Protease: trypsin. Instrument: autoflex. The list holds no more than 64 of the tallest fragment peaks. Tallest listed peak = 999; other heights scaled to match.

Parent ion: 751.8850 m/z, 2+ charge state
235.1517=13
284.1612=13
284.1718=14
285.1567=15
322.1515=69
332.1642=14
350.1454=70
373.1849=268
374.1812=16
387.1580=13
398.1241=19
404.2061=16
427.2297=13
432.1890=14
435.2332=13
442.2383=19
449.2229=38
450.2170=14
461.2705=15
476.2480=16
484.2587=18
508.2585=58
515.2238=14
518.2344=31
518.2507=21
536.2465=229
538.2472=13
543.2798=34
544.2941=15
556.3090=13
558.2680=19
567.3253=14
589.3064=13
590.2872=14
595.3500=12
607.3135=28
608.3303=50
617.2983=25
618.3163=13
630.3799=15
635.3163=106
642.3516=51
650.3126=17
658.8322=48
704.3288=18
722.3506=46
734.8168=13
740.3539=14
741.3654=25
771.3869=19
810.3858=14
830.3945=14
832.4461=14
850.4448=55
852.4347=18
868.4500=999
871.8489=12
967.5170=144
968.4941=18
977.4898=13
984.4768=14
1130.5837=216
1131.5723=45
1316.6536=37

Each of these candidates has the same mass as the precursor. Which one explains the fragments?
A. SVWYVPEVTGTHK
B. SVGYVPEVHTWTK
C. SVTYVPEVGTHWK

Answer: A

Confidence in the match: secure
Ions assigned:
284.17: y2
442.24: y4
543.28: y5
642.35: y6
771.39: y7
868.45: y8
967.52: y9
484.26: y9²⁺
1130.58: y10
1316.65: y11
658.83: y11²⁺
373.18: b3
536.25: b4
635.32: b5
850.44: y8-H2O
650.31: y11-NH3²⁺
518.23: b4-H2O
617.30: b5-H2O
322.15: int(WY-CO)
350.15: int(WY)